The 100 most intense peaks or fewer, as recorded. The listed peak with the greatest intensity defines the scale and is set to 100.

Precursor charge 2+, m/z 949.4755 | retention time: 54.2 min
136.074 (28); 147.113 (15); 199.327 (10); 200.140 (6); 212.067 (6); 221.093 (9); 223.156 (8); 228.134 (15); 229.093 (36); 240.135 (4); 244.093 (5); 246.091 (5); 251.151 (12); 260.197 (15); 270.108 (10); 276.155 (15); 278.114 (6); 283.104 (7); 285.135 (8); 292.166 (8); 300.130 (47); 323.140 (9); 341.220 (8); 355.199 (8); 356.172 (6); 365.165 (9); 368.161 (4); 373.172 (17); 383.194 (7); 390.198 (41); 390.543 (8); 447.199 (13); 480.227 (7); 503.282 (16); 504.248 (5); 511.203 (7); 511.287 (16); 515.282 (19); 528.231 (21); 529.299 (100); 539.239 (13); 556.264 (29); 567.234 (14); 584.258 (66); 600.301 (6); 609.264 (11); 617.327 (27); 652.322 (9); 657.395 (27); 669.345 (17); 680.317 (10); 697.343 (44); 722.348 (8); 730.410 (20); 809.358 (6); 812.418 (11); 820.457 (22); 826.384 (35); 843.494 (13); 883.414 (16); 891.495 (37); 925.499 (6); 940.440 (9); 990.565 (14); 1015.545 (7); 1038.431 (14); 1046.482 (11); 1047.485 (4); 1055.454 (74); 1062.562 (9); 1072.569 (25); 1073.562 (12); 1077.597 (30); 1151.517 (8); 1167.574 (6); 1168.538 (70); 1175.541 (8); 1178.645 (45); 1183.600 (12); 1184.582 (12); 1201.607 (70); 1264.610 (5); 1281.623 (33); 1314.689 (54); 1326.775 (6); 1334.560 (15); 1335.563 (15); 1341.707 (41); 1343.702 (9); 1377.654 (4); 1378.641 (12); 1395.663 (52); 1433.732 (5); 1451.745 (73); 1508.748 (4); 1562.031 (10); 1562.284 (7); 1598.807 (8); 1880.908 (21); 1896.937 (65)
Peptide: NNAFHIEGGDILNINEK, confident
Modifications: none
Molecular formula: C82H128N24O28
Monoisotopic mass: 1896.9330 Da
Error: +1.8 ppm
Intensity explained: 59%
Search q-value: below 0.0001
Protein: Arginine deiminase (arcA, A0AAE6IX00)
Precursor neutral mass: 1896.936 Da
Order not shown by the fragments: G9-D10
Matched peaks: 147.113 is y1; 276.155 is y2; 390.198 is y3; 503.282 is y4; 617.327 is y5; 730.410 is y6; 843.494 is y7; 1015.545 is y9; 1072.569 is y10; 1201.607 is y11; 1314.689 is y12; 1451.745 is y13; 1598.807 is y14; 229.093 is b2; 300.130 is b3; 447.199 is b4; 584.258 is b5; 697.343 is b6; 826.384 is b7; 883.414 is b8; 1055.454 is b10; 528.231 is b10^2+; 1168.538 is b11; 1281.623 is b12; 1395.663 is b13; 1508.748 is b14; 373.172 is y3-17; 600.301 is y5-17; 1183.600 is y11-18; 1184.582 is y11-17; 1433.732 is y13-18; 212.067 is b2-17; 283.104 is b3-17; 567.234 is b5-17; 680.317 is b6-17; 809.358 is b7-17; 1038.431 is b10-17; 1151.517 is b11-17; 1377.654 is b13-18; 1378.641 is b13-17; 556.264 is a5; 669.345 is a6; 200.140 is int. LN-28; 223.156 is int. HI-28; 228.134 is int. LN; 244.093 is int. NE; 251.151 is int. HI; 285.135 is int. FH; 341.220 is int. ILN; 356.172 is int. AFH

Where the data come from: The sample: organism: Treponema phagedenis; material: cell pellet. Digestion protease: trypsin. Note that the instrument was Q Exactive.